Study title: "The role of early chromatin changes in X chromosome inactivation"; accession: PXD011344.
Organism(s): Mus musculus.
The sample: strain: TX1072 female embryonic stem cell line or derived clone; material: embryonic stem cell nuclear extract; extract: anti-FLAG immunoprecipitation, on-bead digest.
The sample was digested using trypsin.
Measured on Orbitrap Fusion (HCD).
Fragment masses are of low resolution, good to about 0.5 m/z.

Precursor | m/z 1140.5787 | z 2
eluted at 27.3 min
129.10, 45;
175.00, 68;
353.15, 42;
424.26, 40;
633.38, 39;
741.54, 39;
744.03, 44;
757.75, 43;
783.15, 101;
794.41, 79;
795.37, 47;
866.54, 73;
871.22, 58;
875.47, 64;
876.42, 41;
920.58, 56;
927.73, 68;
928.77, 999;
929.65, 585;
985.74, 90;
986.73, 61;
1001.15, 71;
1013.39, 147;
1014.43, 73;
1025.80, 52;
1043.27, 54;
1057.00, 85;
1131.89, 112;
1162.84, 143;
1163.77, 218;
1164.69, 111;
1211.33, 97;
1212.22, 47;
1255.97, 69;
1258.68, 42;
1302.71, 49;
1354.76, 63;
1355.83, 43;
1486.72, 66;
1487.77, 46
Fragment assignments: 175.00 is y1 +R, 875.47 is y8, 1486.72 is y14, 744.03 is y14++, 928.77 is y18++, 1013.39 is y20++ +PA, 1057.00 is y21++ +S, 353.15 is b4, 424.26 is b5 +A, 794.41 is b9, 1258.68 is y12-H2O, 1131.89 is precursor-H2O++, 795.37 is b9 isotope, 876.42 is y8 isotope, 1487.77 is y14 isotope
Ranking:
1. APSPAPSSVPLGSEKPSSVSQDR (prob. 90%)
Modifications: none
Elemental formula: C96H158N28O36
Calculated mass: 2279.1394 Da
Explained intensity: 45%
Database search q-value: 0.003
Measured neutral mass: 2279.143 Da
Order taken from the database: A1-P2, P6-V9, P10-K15, P16-D22